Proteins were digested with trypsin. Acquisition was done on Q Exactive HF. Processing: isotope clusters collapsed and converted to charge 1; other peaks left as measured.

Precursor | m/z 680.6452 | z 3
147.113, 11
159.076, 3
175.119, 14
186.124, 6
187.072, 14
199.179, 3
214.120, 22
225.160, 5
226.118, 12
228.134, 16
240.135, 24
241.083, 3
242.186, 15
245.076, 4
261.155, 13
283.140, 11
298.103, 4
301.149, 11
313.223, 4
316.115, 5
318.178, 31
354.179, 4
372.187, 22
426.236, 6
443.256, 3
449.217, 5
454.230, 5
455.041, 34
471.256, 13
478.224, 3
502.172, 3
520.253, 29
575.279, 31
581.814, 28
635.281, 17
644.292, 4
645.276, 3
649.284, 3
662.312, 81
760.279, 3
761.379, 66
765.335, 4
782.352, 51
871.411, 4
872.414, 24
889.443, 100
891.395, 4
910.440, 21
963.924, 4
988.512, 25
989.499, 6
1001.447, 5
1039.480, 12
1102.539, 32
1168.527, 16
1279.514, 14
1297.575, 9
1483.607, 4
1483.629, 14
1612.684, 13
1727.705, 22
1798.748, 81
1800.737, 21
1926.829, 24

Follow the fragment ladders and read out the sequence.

Neutral mass 2038.914 Da (precursor m/z 680.6452, 3+).

y ladder (C-terminus first), start = water + proton (19.018):
y1 147.113: +128.095 = K
y2 261.155: +114.042 = N
y3 318.178: +57.023 = G
y4 449.217: +131.039 = M
y5 520.253: +71.036 = A
y6 635.281: +115.028 = D
y7 782.352: +147.071 = F
y8 910.440: +128.088 = K
y9 1039.480: +129.040 = E
y10 1168.527: +129.047 = E
y11 1297.575: +129.048 = E
y13 1483.629: +186.054 = a mass that would fit A + D, or E + G
y14 1612.684: +129.055 = E
y15 1727.705: +115.021 = D
y16 1798.748: +71.043 = A
y17 1926.829: +128.081 = K
MH+ - last y ion: 113.09 = L/I

b series from the N-terminal end, starting value H+ (1.007):
b2 242.186: +241.179 = a mass that would fit K + L/I
b3 313.223: +71.037 = A
b? 872.414: +559.191 = an unresolved gap
b? 1001.447: +129.033 = E

From these steps alone: LKADE[186.054]EEEKFDAMGNK. Leu and Ile weigh the same, so both are written L.

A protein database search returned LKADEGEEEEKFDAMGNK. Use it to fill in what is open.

186.054 = GE (calculated 186.064)
The whole peptide comes to 2038.915 Da, against 2038.914 measured.

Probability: 0.99
Peak identities: 1798.748 y16+ | 782.352 y7+ | 318.178 y3+ | 520.253 y5+ | 1926.829 y17+ | 872.414 b8+ | 1727.705 y15+ | 372.187 b7++ | 910.440 y8+ | 635.281 y6+ | 1168.527 y10+ | 242.186 b2+ | 1483.629 y13+ | 187.072 internal-AD | 1612.684 y14+ | 261.155 y2+ | 1039.480 y9+ | 147.113 y1+ | 301.149 y3-NH3+ | 1297.575 y11+ | 1001.447 b9+ | 225.160 b2-NH3+ | 316.115 internal-ADE | 449.217 y4+ | 963.924 y17++ | 298.103 internal-ADE-H2O | 313.223 b3+ | 245.076 internal-DE | 765.335 y7-NH3+ | 649.284 y11++ | 159.076 internal-AD-CO